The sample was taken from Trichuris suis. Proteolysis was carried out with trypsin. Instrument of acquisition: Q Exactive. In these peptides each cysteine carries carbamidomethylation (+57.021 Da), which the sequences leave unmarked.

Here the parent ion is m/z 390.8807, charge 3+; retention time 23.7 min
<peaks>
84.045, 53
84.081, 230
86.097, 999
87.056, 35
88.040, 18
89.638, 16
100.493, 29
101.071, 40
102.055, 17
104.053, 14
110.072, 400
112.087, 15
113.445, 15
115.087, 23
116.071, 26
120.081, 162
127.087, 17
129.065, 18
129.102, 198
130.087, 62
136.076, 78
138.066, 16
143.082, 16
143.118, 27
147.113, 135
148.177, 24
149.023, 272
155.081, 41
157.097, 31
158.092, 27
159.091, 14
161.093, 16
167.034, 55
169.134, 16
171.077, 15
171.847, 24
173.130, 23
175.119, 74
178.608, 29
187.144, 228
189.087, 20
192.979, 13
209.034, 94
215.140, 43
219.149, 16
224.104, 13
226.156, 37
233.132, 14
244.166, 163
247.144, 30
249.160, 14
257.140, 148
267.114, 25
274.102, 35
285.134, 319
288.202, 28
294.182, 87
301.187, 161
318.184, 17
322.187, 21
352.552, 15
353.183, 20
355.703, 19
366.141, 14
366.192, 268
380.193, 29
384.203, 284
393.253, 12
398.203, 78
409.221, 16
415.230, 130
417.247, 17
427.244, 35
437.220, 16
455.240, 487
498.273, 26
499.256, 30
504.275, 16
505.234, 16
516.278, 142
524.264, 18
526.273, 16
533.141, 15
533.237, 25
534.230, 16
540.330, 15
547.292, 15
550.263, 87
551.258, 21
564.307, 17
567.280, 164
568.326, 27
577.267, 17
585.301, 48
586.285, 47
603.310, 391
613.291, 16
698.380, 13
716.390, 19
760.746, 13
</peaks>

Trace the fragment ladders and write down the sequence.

The precursor has m/z 390.8807 and charge 3+, which gives a neutral mass of 1169.620 Da.

y-ion series, C-terminus onward, starting at 19.018 (water plus a proton):
y1 147.113: +128.095 = K
y2 244.166: +97.053 = P
y3 301.187: +57.021 = G
y4 415.230: +114.043 = N
y5 516.278: +101.048 = T
y6 603.310: +87.032 = S
y7 716.390: +113.080 = L/I
Delta mass, final y ion to intact peptide (MH+): 454.24 = unidentified residues

Series: b; read from: N-terminus; start: a proton (1.007):
b2 285.134: +284.127 = a gap that fits F + H (order open)
b3 384.203: +99.069 = V
b4 455.240: +71.037 = A
b5 568.326: +113.086 = L/I

The steps fix [gap 284.127]VALSTNGPK, where a mass stands for residues that they leave open. I and L are not distinguished.

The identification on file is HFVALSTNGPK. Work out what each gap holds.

The gap of 284.127 is HF, calculated 284.127.
The peptide's calculated mass is 1169.619 Da.

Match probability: 99%
Marked peaks: 147.113 -> y1, 244.166 -> y2, 301.187 -> y3, 415.230 -> y4, 516.278 -> y5, 603.310 -> y6, 716.390 -> y7, 285.134 -> b2, 384.203 -> b3, 455.240 -> b4, 568.326 -> b5, 129.102 -> y1-H2O, 130.087 -> y1-NH3, 226.156 -> y2-H2O, 398.203 -> y4-NH3, 499.256 -> y5-NH3, 585.301 -> y6-H2O, 586.285 -> y6-NH3, 698.380 -> y7-H2O, 366.192 -> b3-H2O, 257.140 -> a2, 427.244 -> a4, 540.330 -> a5, 127.087 -> GP-CO internal, 155.081 -> GP internal, 161.093 -> ST-CO internal, 171.077 -> ST-H2O internal, 189.087 -> ST internal, 219.149 -> FV-CO internal, 247.144 -> FV internal, 318.184 -> FVA internal, 84.081 -> imm. K-NH3, 86.097 -> imm. L/I, 87.056 -> imm. N, 110.072 -> imm. H, 120.081 -> imm. F